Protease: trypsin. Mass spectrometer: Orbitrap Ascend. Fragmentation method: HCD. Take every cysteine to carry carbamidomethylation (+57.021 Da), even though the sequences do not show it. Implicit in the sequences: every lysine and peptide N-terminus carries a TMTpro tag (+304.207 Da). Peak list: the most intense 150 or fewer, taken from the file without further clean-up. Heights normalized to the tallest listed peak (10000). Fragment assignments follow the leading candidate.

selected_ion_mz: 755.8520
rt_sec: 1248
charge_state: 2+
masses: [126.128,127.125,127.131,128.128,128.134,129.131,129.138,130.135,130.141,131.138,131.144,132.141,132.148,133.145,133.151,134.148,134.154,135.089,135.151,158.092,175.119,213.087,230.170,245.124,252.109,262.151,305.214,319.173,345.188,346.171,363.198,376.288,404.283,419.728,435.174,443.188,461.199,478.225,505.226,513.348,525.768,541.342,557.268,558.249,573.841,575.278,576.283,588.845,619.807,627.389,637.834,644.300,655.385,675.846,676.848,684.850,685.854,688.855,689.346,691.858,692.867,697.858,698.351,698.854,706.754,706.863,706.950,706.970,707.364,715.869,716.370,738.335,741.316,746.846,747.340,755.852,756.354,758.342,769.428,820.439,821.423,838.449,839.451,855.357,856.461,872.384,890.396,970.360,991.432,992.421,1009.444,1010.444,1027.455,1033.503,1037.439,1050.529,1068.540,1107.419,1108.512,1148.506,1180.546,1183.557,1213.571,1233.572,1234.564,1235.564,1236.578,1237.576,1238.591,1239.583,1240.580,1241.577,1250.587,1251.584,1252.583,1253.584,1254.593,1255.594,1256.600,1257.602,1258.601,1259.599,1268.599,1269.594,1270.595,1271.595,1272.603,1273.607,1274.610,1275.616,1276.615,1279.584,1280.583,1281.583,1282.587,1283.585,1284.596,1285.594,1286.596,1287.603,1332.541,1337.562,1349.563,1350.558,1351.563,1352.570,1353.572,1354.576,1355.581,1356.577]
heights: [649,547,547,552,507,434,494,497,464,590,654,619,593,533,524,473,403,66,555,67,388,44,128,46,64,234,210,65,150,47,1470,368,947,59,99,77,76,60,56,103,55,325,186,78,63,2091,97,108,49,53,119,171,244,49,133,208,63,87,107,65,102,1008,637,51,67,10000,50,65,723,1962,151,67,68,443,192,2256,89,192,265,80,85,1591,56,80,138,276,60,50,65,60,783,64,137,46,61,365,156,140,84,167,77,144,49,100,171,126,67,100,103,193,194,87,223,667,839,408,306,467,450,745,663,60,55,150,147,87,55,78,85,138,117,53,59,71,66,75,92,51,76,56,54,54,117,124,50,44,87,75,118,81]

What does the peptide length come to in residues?
The peptide is 10 residues long.

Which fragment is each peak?
- y1 +R, 175.119
- y2 +S, 262.151
- y3 +T, 363.198
- y4 +D, 478.225
- y5 +P, 575.278
- y8 +NNS[+79.9663], 970.360
- y9 +H, 1107.419
- b1 +V, 404.283
- b2 +H, 541.342
- b3 +N, 655.385
- b4 +N, 769.428
- b7 +S[+79.9663]PD, 1148.506
- y1-NH3, 158.092
- y2-NH3, 245.124
- y3-H2O, 345.188
- y3-NH3, 346.171
- y4-NH3, 461.199
- y5-H2O, 557.268
- y5-NH3, 558.249
- y6-H3PO4, 644.300
- y7-H3PO4, 758.342
- y8-H3PO4, 872.384
- y9-H3PO4, 1009.444
- y9-H3PO4^2+, 505.226
- b5-H3PO4, 838.449
- b5-H3PO4^2+, 419.728
- b7-H3PO4, 1050.529
- b7-H3PO4^2+, 525.768
- b9-H3PO4^2+, 619.807
- a1, 376.288
- a2, 513.348
- a3, 627.389
- precursor-H3PO4^2+, 706.863
- precursor-H2O^2+, 746.846
- precursor^2+, 755.852
- int(PD), 213.087
- int(HN), 252.109
- cleaved tag, 305.214
- tag reporter, 126.128
- tag reporter, 127.125
- tag reporter, 127.131
- tag reporter, 128.128
- tag reporter, 128.134
- tag reporter, 129.131
- tag reporter, 129.138
- tag reporter, 130.135
- tag reporter, 130.141
- tag reporter, 131.138
- tag reporter, 131.144
- tag reporter, 132.141
- tag reporter, 132.148
- tag reporter, 133.145
- tag reporter, 133.151
- tag reporter, 134.148
- tag reporter, 134.154
- tag reporter, 135.151
- y5 isotope, 576.283
- precursor-H3PO4^2+ isotope, 707.364
- precursor^2+ isotope, 756.354
- b5-H3PO4 isotope, 839.451
- y9-H3PO4 isotope, 1010.444

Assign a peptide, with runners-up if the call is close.
* VHNNS[+79.9663]PDTSR (99%)

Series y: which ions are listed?
y1, y2, y3, y4, y5, y8 and y9.